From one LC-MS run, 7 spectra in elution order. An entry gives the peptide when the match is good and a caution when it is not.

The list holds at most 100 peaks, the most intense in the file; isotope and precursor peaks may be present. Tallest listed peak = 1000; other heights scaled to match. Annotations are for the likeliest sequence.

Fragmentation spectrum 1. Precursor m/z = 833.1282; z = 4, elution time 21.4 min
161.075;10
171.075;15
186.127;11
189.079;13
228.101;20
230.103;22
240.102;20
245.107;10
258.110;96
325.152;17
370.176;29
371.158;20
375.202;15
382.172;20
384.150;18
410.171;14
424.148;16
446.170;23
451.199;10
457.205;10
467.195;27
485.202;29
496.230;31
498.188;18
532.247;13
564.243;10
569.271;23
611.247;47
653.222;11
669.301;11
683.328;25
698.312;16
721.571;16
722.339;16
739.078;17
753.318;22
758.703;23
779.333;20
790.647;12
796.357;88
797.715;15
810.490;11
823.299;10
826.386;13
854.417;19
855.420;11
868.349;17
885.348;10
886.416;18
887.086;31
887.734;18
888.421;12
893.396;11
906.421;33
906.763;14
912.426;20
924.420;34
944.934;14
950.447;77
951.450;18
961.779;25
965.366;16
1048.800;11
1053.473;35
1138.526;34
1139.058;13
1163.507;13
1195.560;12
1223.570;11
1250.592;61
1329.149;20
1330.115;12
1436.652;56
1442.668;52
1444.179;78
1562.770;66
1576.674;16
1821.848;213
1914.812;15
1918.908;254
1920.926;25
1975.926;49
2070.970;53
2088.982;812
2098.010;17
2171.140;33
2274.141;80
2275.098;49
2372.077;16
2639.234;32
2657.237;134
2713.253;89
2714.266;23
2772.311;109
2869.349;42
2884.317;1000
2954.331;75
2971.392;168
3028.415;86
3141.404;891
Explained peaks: 826.386: y17^2, 1821.848: y19 +P[Oxidation]G, 1918.908: y20 +P, 1975.926: y21 +G, 2088.982: y22 +P[Oxidation], 758.703: y24^3 +GK, 2657.237: y28, 886.416: y28^3, 924.420: y30^3 +GG, 2884.317: y31 +P[Oxidation], 1442.668: y31^2, 2971.392: y32 +S, 3028.415: y33 +G, 3141.404: y34 +P[Oxidation], 446.170: b5, 2070.970: y22-H2O, 2372.077: y25-NH3, 2639.234: y28-H2O, 2954.331: y32-NH3, 161.075: a2, 171.075: internal P[Oxidation]G, 258.110: internal P[Oxidation]GS, 325.152: internal P[Oxidation]GGP, 371.158: internal P[Oxidation]GSP[Oxidation], 382.172: internal P[Oxidation]GGPG, 384.150: internal PGND, 485.202: internal P[Oxidation]GSP[Oxidation]GG, 569.271: internal PGNDGK
Proposed sequence: GMP[Oxidation]GSP[Oxidation]GGPGNDGKP[Oxidation]GPP[Oxidation]GSQGESGRP[Oxidation]GP[Oxidation]PGPSGPR
Probability correct: 20%
Alternatives: GM[Oxidation]PGSP[Oxidation]GGPGNDGKP[Oxidation]GPP[Oxidation]GSQGESGRP[Oxidation]GPP[Oxidation]GPSGPR 15%
Positional isomers that this scan does not fully resolve.

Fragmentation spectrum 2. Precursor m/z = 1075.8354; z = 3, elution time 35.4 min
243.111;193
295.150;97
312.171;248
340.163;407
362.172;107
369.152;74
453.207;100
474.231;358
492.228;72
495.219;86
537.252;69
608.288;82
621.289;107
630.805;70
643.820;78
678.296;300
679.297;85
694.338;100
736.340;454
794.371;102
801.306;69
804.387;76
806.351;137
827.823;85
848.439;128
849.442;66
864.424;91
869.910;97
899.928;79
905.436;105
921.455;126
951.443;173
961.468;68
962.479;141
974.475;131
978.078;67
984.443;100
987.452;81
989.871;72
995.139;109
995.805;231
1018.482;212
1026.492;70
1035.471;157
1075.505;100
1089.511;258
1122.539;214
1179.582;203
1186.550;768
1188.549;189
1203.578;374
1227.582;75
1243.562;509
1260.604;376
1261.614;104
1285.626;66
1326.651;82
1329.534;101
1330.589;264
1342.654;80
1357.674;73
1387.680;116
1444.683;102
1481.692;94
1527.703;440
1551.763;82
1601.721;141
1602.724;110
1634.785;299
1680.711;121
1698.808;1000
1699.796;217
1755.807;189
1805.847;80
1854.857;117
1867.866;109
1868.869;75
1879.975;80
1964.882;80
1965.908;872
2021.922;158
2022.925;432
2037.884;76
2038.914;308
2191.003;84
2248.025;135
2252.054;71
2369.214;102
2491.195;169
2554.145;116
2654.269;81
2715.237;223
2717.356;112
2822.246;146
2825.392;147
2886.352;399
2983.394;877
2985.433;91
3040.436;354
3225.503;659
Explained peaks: 474.231: y4, 678.296: y6 +GM[Oxidation], 806.351: y7 +Q, 1089.511: y10 +P[Oxidation]GL, 1186.550: y11 +P, 1243.562: y12 +G, 1330.589: y13 +S, 1601.721: y16 +P[Oxidation]GT, 1698.808: y17 +P, 1755.807: y18 +G, 1965.908: y20 +PP[Oxidation], 2022.925: y21 +G, 2191.003: y23 +PA, 2248.025: y24 +G, 1188.549: y25^2 +K, 2886.352: y31, 2983.394: y32 +P, 3040.436: y33 +G, 243.111: b4, 340.163: b5 +P, 453.207: b6 +P[Oxidation], 736.340: b9 +GPE, 1035.471: b13, 1203.578: b15 +PA, 1260.604: b16 +G, 630.805: b16^2, 1357.674: b17 +P, 1527.703: b19 +P[Oxidation]G, 1634.785: y17-CH4SO, 1179.582: y25-H2O^2, 492.228: b7-H2O, 1018.482: b13-NH3, 804.387: b20-NH3^2, 1964.882: b24-H2O, 2021.922: b25-H2O, 3225.503: p, 679.297: y6 iso1, 1261.614: b16 iso1, 1602.724: y16 iso1
Proposed sequence: GGAGPP[Oxidation]GPEGGKGPAGPP[Oxidation]GPP[Oxidation]GTSGPP[Oxidation]GLQGM[Oxidation]P[Oxidation]GER
Probability correct: 60%

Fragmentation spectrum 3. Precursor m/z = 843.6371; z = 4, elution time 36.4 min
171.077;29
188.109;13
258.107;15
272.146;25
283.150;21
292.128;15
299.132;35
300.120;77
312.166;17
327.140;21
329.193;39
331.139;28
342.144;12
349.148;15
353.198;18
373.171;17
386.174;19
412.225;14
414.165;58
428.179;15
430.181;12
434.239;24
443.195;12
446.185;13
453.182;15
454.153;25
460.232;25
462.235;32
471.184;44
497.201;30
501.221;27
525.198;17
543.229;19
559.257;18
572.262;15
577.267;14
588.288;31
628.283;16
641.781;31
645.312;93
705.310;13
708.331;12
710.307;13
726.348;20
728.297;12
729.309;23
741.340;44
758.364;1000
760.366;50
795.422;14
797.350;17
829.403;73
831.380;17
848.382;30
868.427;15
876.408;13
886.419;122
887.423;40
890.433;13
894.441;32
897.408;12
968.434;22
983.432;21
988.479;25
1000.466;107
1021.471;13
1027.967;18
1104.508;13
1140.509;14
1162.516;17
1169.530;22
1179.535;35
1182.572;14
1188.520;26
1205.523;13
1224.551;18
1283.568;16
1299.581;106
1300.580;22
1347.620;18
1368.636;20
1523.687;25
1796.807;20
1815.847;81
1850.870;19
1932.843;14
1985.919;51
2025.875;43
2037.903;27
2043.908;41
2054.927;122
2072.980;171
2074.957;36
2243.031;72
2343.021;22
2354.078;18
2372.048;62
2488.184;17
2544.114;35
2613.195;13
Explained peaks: no assignments
Proposed sequence: no confident match

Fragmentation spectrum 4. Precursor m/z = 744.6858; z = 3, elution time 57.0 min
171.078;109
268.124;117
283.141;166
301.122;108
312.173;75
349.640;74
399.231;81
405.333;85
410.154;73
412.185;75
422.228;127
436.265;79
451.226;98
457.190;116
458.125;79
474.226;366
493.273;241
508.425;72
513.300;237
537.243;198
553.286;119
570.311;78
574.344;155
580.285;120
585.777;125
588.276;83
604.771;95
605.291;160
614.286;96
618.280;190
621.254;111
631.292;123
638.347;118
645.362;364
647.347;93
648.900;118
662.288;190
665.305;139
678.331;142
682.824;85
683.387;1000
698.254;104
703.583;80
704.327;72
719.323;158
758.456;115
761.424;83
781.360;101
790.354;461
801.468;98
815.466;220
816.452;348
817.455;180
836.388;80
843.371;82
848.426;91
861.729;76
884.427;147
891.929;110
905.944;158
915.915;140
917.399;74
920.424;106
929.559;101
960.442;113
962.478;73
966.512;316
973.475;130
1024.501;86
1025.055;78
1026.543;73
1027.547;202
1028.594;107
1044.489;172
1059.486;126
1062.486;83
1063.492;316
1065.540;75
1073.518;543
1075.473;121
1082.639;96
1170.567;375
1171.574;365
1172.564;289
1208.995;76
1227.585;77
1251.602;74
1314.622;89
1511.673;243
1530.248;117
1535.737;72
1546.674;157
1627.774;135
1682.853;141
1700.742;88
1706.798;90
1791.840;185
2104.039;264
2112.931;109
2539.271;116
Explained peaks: 474.226: y4, 662.288: y6 +GM, 790.354: y7 +Q, 960.442: y9 +GL, 1073.518: y10 +P[Oxidation], 1170.567: y11 +P, 585.777: y11^2, 1227.585: y12 +G, 614.286: y12^2, 1314.622: y13 +S, 283.141: b4, 1062.486: b13, 1627.774: b19, 605.291: y12-H2O^2, 1044.489: b13-H2O, 1171.574: y11 iso1
Proposed sequence: GPAGPP[Oxidation]GPP[Oxidation]GTSGPP[Oxidation]GLQGMP[Oxidation]GER
Probability correct: 30%

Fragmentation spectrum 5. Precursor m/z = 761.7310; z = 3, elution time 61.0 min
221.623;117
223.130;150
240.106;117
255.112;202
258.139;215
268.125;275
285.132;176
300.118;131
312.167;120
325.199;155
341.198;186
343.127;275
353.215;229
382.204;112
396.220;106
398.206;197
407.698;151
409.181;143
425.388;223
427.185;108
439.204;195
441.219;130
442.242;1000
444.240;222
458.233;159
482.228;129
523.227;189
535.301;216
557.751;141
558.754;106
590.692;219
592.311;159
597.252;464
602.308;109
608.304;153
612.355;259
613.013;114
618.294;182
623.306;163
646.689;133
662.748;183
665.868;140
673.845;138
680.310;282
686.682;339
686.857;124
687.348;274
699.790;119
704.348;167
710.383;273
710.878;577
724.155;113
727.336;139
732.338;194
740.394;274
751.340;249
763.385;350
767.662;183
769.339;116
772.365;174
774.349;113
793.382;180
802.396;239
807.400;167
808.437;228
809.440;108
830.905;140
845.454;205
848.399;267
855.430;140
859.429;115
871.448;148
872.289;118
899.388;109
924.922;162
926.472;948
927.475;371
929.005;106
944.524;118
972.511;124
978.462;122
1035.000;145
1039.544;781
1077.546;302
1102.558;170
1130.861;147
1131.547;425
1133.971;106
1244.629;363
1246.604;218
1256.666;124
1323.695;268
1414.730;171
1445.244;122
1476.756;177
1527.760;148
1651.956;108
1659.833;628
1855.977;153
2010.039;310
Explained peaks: 442.242: y4, 221.623: y4^2, 612.355: y6 +GI, 740.394: y7 +Q, 926.472: y9 +GE, 1039.544: y10 +I, 710.383: y14^2, 1476.756: y15 +G, 929.005: y19^2, 597.252: b7, 807.400: b9 +PI, 1131.547: b13, 1244.629: b14 +L, 1414.730: b16 +IG, 312.167: y3-NH3, 255.112: b3-H2O, 409.181: b5-H2O, 927.475: y9 iso1
Proposed sequence: GSQGPP[Oxidation]GPIGPP[Oxidation]GLIGEQGIP[Oxidation]GPR
Probability correct: 35%

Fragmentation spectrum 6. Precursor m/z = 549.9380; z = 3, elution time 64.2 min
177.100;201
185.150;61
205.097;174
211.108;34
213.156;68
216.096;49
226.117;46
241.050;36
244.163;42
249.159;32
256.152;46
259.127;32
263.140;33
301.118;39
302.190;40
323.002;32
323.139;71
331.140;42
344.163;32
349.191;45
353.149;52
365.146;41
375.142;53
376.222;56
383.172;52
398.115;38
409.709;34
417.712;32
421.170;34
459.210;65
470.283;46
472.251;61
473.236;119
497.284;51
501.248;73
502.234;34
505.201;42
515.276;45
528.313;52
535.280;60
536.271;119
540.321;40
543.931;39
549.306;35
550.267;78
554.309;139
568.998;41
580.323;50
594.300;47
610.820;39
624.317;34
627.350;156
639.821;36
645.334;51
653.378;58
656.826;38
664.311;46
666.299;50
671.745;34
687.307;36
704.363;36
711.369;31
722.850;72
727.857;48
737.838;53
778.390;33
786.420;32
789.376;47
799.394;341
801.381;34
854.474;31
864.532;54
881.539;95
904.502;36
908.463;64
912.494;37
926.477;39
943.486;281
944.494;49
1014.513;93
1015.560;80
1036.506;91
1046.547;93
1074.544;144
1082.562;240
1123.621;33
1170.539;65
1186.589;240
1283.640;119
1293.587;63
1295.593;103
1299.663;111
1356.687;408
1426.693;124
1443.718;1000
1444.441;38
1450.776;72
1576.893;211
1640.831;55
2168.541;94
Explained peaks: no assignments
Proposed sequence: not identified

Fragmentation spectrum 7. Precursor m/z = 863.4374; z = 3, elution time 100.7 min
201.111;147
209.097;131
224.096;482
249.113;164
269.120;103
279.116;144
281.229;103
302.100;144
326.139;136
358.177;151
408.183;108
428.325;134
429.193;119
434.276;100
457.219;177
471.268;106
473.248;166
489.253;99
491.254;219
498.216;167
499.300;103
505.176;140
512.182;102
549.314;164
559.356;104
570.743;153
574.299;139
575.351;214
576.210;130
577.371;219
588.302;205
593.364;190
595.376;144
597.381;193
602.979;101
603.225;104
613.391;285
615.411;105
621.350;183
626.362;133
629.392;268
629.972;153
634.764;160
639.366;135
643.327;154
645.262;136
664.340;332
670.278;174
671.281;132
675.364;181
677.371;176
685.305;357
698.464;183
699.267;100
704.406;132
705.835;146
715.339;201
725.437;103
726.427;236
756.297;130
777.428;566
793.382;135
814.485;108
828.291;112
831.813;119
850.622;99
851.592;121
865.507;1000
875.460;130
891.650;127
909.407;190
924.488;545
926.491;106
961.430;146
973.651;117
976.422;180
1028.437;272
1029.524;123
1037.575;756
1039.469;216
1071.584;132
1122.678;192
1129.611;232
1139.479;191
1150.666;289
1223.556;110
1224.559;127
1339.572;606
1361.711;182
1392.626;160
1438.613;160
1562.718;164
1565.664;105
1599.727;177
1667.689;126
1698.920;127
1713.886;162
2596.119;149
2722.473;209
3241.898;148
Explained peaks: 549.314: y4, 664.340: y5 +D, 777.428: y6 +I, 924.488: y7 +F, 1037.575: y8 +L, 1150.666: y9 +L, 1339.572: b11, 670.278: b11^2, 1438.613: b12 +V
Proposed sequence: AEYFRDQEGQDVLLFIDNIFR
Probability correct: 90%

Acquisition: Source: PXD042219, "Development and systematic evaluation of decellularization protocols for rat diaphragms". The sample was prepared from Rattus norvegicus. The study compares decellularization protocols for rat diaphragms using 1% or 0.1% sodium dodecyl sulfate or 4% sodium deoxycholate, applied by orbital shaking or retrograde perfusion through the vena cava. Decellularized matrices were assessed by DNA quantification, biomechanics, histology, electron microscopy and proteomics. The digesting enzyme was trypsin. The peptides were measured on impact II.